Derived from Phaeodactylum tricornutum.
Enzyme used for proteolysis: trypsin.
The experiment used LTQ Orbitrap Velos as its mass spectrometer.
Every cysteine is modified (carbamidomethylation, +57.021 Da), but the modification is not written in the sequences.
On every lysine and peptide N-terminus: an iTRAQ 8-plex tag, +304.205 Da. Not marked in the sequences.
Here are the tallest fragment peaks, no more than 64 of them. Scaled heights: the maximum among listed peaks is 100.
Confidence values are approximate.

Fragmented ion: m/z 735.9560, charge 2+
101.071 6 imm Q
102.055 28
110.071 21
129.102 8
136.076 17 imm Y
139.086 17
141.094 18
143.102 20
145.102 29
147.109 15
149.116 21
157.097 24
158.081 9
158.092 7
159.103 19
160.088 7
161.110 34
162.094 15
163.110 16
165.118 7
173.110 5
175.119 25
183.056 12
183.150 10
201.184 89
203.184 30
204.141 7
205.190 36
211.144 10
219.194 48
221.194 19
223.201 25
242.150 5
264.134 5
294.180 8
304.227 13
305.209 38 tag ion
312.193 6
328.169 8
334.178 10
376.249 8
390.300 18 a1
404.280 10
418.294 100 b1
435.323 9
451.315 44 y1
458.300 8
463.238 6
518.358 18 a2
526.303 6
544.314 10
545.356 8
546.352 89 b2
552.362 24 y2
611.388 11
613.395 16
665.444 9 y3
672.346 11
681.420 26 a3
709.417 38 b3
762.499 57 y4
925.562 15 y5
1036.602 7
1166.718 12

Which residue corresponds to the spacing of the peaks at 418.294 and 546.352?
Delta = 128.058; match: glutamine (Q) (residue mass 128.059).

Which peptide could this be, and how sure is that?
1. LQYPLTK - 0.99

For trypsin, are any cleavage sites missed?
None present.

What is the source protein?
CAAX prenyl protease (PTTT1_LOCUS39970, A0A8J9SF67), residues 189 to 195.